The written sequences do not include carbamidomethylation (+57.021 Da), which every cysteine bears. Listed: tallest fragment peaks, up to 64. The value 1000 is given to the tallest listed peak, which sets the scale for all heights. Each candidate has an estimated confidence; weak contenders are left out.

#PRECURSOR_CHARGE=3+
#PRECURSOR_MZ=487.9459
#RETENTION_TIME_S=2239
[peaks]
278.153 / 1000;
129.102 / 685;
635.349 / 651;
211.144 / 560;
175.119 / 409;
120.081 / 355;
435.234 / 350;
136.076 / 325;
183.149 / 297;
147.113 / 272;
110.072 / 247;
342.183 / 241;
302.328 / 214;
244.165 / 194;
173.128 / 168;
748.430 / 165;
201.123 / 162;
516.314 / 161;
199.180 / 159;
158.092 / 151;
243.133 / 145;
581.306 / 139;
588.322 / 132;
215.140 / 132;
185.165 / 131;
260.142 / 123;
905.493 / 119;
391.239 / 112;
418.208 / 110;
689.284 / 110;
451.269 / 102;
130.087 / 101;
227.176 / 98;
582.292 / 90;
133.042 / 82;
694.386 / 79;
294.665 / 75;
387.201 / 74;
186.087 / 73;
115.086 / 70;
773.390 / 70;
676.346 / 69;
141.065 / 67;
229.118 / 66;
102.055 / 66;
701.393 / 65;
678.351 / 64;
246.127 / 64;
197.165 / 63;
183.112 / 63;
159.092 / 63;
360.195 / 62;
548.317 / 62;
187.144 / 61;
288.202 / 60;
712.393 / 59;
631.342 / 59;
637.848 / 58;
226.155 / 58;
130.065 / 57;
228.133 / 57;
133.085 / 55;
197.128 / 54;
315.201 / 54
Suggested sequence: KIESVGFLHYIR (90%)
Chemical formula: C69H108N18O17 | Calculated mass: 1460.8140 Da | Precursor mass error: +1.3 ppm | Explained intensity: 26% | Bonds covered: 5 of 11 | Observed mass: 1460.816 Da | Residues whose order the peaks leave open: K1-V5, G6-L8
Fragment ions:
635.349 → b11-H2O^2
175.119 → y1
120.081 → F immonium
136.076 → Y immonium
110.072 → H immonium
158.092 → y1-NH3
588.322 → y4
905.493 → y7
451.269 → y3
294.665 → y4^2
102.055 → E immonium
288.202 → y2

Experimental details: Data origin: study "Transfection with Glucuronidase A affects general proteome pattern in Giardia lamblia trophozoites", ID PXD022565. The sample derives from Giardia duodenalis assemblage B. The sample: strain: WBC6; material: trophozoites; genotype: wild type (untransfected); medium: modified TYI-S-33. Digest: trypsin. Instrument: Q Exactive HF, HCD.